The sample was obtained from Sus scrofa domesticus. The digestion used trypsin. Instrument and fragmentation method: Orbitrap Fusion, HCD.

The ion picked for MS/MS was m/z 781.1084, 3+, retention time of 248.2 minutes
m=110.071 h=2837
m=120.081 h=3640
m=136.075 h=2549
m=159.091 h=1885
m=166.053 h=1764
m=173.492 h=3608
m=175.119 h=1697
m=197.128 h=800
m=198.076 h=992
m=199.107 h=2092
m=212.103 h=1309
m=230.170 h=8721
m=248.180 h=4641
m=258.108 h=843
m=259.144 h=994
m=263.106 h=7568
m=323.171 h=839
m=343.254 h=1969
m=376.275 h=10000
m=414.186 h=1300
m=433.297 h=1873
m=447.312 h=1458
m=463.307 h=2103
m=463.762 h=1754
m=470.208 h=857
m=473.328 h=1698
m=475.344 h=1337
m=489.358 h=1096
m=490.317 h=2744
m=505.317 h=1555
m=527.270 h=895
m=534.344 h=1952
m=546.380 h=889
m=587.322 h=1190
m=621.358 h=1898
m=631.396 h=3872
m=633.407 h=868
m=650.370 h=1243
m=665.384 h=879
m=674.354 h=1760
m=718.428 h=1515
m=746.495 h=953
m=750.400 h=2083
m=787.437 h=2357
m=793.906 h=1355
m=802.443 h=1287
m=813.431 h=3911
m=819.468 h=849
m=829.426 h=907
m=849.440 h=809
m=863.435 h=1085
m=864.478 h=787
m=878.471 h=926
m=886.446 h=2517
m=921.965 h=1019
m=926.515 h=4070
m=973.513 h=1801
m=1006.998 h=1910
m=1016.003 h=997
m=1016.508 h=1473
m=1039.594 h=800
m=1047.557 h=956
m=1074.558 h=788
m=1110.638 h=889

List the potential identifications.
- [+229.1629]-YVASYLLAALGGNTSPSAK[+229.1629], 0.99

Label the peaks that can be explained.
Y immonium at 136.075; cleaved tag at 230.170; y1 at 376.275; y2 at 447.312; y3 at 534.344; y4 at 631.396; b4 at 650.370; y5 at 718.428; y6-NH3 at 802.443; b5 at 813.431; y6 at 819.468; b6 at 926.515; y8-NH3 at 973.513; b7 at 1039.594; y9 at 1047.557; b8 at 1110.638

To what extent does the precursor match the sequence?
Error -2.6 ppm vs. calculated m/z 781.1104.

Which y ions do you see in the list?
y1, y2, y3, y4, y5, y6 and y9.

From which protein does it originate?
Large ribosomal subunit protein P2 (RPLP2, Q29315), residues 3 to 21 (other genes whose proteins hold it: 9).

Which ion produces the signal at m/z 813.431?
The ion at m/z 813.431 is b5, corresponding to the first 5 residues (YVASY), charge 1+.